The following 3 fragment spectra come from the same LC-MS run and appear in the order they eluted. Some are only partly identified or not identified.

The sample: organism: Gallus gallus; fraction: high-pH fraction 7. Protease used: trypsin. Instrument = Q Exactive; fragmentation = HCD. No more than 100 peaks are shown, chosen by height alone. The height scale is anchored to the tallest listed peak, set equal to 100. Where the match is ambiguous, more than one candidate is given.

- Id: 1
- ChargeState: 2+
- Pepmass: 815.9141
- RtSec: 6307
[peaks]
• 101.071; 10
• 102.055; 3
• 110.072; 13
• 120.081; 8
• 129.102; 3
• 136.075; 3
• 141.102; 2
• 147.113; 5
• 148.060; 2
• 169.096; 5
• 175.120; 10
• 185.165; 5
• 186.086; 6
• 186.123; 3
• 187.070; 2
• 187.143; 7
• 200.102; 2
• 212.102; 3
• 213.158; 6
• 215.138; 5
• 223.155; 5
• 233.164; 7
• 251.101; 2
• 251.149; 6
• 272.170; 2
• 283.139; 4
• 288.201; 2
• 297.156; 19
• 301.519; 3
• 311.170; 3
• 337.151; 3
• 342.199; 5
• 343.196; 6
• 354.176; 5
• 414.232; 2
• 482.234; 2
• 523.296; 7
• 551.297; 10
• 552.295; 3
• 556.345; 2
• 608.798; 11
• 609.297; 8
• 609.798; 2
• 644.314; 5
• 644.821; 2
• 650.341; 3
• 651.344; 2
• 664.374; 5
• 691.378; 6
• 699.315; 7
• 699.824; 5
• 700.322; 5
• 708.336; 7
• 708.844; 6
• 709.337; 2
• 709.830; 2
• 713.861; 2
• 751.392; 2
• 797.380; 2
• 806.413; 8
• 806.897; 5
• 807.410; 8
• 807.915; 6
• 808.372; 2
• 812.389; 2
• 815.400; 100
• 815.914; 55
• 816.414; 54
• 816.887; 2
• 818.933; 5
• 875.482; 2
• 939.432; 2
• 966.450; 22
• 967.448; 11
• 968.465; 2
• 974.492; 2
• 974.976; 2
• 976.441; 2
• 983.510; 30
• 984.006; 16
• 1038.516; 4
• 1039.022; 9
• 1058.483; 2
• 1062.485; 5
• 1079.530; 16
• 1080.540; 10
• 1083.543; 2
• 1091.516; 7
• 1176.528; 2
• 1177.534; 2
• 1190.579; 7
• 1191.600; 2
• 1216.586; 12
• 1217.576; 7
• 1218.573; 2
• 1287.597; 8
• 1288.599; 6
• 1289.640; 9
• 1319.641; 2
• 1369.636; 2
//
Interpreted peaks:
175.12 → y1 +R
691.38 → y6
806.41 → y7 +D
966.45 → y8 +C[Carbamidomethyl]
1079.53 → y9 +I
1216.59 → y10 +H
608.80 → y10 2+
644.31 → y11 2+ +A
708.34 → y12 2+ +Q
215.14 → b2 +TL
343.20 → b3 +Q
414.23 → b4 +A
551.30 → b5 +H
664.37 → b6 +I
939.43 → b8 +C[Carbamidomethyl]D
1038.52 → b9 +V
1062.49 → y9-NH3
187.14 → a2
523.30 → a5
806.90 → precursor-NH3 2+
101.07 → imm. Q
110.07 → imm. H
120.08 → imm. F
552.30 → b5 iso1
609.30 → y10 2+ iso1
609.80 → y10 2+ iso2
644.82 → y11 2+ iso1
708.84 → y12 2+ iso1
807.41 → y7 iso1
967.45 → y8 iso1
1080.54 → y9 iso1
Candidate: TLQAHIC[Carbamidomethyl]DVNGFVR picked at isotope +1, 99%
PTMs: carbamidomethylation on C7; Elemental formula: C70H112N22O21S; Share of listed intensity explained: 32%; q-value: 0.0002; Order not fixed by the main ion series: T1-L2, N10-V13

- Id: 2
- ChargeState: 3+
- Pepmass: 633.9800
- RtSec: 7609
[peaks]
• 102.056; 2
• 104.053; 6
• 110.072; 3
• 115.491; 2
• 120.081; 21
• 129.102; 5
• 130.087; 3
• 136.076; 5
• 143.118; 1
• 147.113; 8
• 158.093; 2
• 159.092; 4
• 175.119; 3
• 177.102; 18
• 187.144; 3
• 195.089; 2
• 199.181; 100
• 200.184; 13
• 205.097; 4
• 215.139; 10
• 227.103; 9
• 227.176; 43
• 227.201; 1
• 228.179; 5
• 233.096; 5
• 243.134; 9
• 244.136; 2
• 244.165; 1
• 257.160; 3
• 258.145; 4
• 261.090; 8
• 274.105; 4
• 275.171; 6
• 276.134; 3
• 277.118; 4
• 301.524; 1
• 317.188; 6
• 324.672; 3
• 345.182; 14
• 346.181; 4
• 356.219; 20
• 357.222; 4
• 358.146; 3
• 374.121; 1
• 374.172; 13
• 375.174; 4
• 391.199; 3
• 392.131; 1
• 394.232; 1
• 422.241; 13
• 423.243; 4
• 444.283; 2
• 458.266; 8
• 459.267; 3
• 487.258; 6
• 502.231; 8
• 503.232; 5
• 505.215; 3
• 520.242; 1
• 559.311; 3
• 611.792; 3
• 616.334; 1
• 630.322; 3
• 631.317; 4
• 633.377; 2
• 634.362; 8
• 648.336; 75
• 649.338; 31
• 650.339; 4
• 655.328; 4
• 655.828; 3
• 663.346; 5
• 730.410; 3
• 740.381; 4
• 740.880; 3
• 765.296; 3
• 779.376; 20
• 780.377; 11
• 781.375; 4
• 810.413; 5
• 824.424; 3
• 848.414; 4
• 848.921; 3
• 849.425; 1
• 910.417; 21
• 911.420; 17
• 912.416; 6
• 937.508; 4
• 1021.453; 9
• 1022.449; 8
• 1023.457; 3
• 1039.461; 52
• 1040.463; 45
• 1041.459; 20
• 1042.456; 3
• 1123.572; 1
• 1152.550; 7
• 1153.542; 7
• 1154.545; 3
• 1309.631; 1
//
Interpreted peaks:
147.11 → y1 +K
444.28 → y4 +PTV
824.42 → y7 +EHN
937.51 → y8 +I
1123.57 → y9 +E[Carbamidomethyl]
655.33 → y10 2+ +W
740.38 → y12 2+ +GL
848.41 → y14 2+ +SE
205.10 → b2 +GF
129.10 → y1-H2O
130.09 → y1-NH3
177.10 → a2
102.06 → imm. E
110.07 → imm. H
120.08 → imm. F
159.09 → imm. W
655.83 → y10 2+ iso1
740.88 → y12 2+ iso1
848.92 → y14 2+ iso1
849.43 → y14 2+ iso2
Candidate: GFSEGLWE[Carbamidomethyl]IEHNPTVK, 40%

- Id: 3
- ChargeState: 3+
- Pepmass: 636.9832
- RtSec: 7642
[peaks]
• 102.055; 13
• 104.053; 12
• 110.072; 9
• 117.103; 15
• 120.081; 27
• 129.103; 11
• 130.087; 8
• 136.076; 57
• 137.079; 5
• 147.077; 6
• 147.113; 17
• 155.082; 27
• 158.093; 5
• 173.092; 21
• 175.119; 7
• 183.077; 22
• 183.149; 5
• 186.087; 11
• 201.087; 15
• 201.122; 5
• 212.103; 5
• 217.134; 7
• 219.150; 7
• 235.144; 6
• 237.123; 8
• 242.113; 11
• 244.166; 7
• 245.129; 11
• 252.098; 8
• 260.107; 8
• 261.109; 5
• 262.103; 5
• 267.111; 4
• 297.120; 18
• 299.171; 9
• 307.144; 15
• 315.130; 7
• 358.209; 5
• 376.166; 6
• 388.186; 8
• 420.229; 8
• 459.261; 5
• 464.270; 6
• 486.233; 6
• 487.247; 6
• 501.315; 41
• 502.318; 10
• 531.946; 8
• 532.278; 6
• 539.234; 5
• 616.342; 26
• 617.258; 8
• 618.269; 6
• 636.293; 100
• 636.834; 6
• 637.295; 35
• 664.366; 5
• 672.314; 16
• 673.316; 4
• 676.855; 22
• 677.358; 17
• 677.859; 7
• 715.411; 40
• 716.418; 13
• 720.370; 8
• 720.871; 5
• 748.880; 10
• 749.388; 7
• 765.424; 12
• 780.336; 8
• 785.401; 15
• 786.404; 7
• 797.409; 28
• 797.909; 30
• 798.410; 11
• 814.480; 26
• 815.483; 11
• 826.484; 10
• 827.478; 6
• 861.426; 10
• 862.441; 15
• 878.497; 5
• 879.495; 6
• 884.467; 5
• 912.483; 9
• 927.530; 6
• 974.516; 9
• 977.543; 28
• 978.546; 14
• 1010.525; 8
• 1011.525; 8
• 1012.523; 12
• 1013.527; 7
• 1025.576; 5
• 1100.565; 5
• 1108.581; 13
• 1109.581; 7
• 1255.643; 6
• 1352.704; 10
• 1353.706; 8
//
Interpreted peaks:
147.11 → y1 +K
244.17 → y2 +P
501.32 → y4 +TR
616.34 → y5 +D
715.41 → y6 +V
358.21 → y6 2+
814.48 → y7 +V
977.54 → y8 +Y
1108.58 → y9 +M
1255.64 → y10 +F
1352.70 → y11 +P
676.86 → y11 2+
720.37 → y12 2+ +S
748.88 → y13 2+ +G
797.41 → y14 2+ +P
531.95 → y14 3+
201.09 → b2 +EA
315.13 → b3 +N
129.10 → y1-H2O
130.09 → y1-NH3
183.08 → b2-H2O
297.12 → b3-H2O
102.06 → a1
173.09 → a2
155.08 → internal PG
158.09 → internal AN-CO
186.09 → internal AN
212.10 → internal NP
217.13 → internal PF-CO
242.11 → internal PGS
245.13 → internal PF
376.17 → internal PFM
486.23 → internal PGSPF
539.23 → internal PFMY
104.05 → imm. M
120.08 → imm. F
136.08 → imm. Y
137.08 → imm. Y iso1
502.32 → y4 iso1
532.28 → y14 3+ iso1
677.36 → y11 2+ iso1
677.86 → y11 2+ iso2
716.42 → y6 iso1
720.87 → y12 2+ iso1
749.39 → y13 2+ iso1
797.91 → y14 2+ iso1
798.41 → y14 2+ iso2
815.48 → y7 iso1
978.55 → y8 iso1
1109.58 → y9 iso1
1353.71 → y11 iso1
Candidate: EANPGSPFMYVVDTRPK picked at isotope +1, 99%
PTMs: none; Elemental formula: C85H130N22O26S; Share of listed intensity explained: 60%; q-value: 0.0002; Order not fixed by the main ion series: E1-A2, T14-R15